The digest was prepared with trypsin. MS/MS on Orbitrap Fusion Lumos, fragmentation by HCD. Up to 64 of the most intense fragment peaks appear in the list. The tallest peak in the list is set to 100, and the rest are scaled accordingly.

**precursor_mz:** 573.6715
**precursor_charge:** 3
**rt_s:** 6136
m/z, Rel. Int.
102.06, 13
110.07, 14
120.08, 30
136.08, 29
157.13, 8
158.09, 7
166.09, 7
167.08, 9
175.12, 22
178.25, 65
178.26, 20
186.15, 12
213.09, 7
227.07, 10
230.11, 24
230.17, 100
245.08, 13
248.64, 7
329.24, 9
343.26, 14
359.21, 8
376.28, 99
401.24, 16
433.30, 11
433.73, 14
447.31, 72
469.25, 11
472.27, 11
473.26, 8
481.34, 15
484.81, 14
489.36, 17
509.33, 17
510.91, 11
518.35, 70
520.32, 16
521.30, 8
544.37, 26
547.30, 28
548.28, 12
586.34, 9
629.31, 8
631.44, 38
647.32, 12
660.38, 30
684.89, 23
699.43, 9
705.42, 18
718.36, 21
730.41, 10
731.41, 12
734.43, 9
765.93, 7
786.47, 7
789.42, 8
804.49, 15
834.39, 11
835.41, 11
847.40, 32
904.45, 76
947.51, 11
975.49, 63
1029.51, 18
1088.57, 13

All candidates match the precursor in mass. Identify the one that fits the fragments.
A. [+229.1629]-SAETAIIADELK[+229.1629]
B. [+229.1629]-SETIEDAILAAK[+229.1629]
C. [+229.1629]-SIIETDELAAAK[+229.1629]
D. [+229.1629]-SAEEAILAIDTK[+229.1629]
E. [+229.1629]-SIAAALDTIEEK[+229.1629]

Candidate B: [+229.1629]-SETIEDAILAAK[+229.1629].

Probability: 99%
Fragment matches: 376.28 y1, 447.31 y2, 518.35 y3, 631.44 y4, 547.30 b3, 660.38 b4, 789.42 b5, 904.45 b6, 975.49 b7, 1088.57 b8, 102.06 imm. E, 230.17 cleaved tag